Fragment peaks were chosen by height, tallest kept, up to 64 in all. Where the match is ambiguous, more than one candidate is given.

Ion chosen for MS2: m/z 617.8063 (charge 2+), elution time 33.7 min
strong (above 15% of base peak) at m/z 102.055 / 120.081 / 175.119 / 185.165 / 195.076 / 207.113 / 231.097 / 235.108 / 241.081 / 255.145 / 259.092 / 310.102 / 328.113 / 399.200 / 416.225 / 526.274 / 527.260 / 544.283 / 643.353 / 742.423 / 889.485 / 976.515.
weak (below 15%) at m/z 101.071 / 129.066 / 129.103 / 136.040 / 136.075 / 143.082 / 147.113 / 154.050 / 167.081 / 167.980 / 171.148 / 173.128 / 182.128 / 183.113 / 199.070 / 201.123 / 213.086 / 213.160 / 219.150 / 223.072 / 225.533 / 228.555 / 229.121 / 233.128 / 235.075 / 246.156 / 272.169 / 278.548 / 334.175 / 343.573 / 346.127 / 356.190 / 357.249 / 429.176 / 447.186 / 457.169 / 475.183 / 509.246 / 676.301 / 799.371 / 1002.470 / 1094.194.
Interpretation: EESFVVQPGSR (high)
Modifications: none
Molecular formula: C53H83N15O19
Monoisotopic mass: 1233.5990 Da
Explained intensity: 61%
Bonds covered: 7 of 10
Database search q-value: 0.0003
Protein's organism: Drosophila melanogaster
Annotated peaks:
175.119,y1
416.225,y4
544.283,y5
643.353,y6
742.423,y7
889.485,y8
976.515,y9
259.092,b2
346.127,b3
399.200,y4-NH3
526.274,y5-H2O
527.260,y5-NH3
241.081,b2-H2O
328.113,b3-H2O
475.183,b4-H2O
102.055,a1
231.097,a2
207.113,int. SF-CO
235.108,int. SF
334.175,int. SFV
101.071,imm(Q)
120.081,imm(F)

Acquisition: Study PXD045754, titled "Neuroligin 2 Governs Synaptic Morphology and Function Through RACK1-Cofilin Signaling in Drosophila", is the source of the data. The analysed material came from Drosophila melanogaster. Recorded for this sample: extract: affinity pull-down. The protease used was trypsin. The measurements used Q Exactive as the mass spectrometer and HCD for fragmentation.